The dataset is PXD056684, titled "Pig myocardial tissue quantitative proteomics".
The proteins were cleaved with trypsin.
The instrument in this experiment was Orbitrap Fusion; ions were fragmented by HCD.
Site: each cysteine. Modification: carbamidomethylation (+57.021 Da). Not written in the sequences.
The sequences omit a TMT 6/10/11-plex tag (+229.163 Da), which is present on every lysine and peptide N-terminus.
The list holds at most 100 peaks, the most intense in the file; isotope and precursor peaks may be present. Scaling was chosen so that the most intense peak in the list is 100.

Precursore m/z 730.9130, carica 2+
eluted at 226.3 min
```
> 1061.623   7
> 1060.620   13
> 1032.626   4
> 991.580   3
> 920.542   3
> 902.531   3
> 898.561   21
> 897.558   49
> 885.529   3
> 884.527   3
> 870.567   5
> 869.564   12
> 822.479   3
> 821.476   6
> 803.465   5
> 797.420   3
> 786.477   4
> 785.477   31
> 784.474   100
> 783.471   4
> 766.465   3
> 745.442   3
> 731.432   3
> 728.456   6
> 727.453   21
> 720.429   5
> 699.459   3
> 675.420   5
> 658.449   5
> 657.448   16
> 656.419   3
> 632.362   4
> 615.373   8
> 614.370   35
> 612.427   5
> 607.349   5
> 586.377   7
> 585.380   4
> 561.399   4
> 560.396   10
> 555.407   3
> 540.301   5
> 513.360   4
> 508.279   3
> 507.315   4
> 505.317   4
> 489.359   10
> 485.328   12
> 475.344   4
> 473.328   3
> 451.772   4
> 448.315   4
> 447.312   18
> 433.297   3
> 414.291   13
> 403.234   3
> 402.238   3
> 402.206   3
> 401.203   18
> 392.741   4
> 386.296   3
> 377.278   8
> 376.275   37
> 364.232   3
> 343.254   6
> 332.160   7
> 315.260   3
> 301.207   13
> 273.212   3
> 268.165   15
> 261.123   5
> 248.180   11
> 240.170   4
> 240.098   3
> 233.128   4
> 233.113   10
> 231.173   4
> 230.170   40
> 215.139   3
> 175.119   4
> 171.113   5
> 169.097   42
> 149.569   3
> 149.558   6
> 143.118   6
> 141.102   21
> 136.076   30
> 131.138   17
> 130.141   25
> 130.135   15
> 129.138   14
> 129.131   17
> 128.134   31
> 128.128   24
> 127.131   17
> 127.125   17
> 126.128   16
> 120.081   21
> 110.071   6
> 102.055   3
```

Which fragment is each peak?
233.113	y2 +VD
401.203	y4 +PA
301.207	b1 +A
414.291	b2 +I
485.328	b3 +A
614.370	b4 +E
727.453	b5 +L
784.474	b6 +G
897.558	b7 +I
1060.620	b8 +Y
766.465	b6-18
273.212	a1
386.296	a2
586.377	a4
699.459	a5
869.564	a7
1032.626	a8
268.165	internal PAV
332.160	internal YPA
102.055	imm(E)
136.076	imm(Y)
230.170	cleaved tag
126.128	reporter
127.125	reporter
127.131	reporter
128.128	reporter
128.134	reporter
129.131	reporter
129.138	reporter
130.135	reporter
130.141	reporter
131.138	reporter
231.173	cleaved tag iso1
402.206	y4 iso1
615.373	b4 iso1
728.456	b5 iso1
785.477	b6 iso1
786.477	b6 iso2
870.567	a7 iso1
898.561	b7 iso1
1061.623	b8 iso1

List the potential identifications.
AIAELGIYPAVD (very strong, 99%)